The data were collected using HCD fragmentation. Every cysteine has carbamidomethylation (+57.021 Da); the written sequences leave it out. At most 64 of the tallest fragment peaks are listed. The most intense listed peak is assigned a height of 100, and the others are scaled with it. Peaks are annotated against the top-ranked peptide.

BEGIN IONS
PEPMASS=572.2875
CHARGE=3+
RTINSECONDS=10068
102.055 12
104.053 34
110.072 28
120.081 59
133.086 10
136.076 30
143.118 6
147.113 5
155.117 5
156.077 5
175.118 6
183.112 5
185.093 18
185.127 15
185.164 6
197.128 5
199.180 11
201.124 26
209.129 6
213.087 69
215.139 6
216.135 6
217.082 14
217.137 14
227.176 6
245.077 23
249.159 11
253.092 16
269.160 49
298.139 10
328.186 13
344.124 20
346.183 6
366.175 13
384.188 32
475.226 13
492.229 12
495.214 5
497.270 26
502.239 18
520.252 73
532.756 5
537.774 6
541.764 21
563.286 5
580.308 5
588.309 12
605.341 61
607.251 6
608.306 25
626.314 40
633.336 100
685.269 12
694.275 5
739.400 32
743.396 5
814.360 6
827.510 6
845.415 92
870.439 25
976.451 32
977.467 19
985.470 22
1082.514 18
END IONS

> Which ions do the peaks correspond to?
mz,ion
269.160,y_2
384.188,y_3
497.270,y_4
626.314,y_5
739.400,y_6
870.439,y_7
985.470,y_8
1082.514,y_9
541.764,y_9^2
520.252,b_4
633.336,b_5
845.415,b_7
976.451,b_8
366.175,y_3-18
608.306,y_5-18
532.756,y_9-18^2
502.239,b_4-18
605.341,a_5
183.112,SI-18 internal
185.093,PD-28 internal
201.124,SI internal
213.087,PD internal
217.082,ES internal
253.092,DH internal
102.055,immonium E
104.053,immonium M
110.072,immonium H
120.081,immonium F

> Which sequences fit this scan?
RFESIPDMLELDHL, probability 99%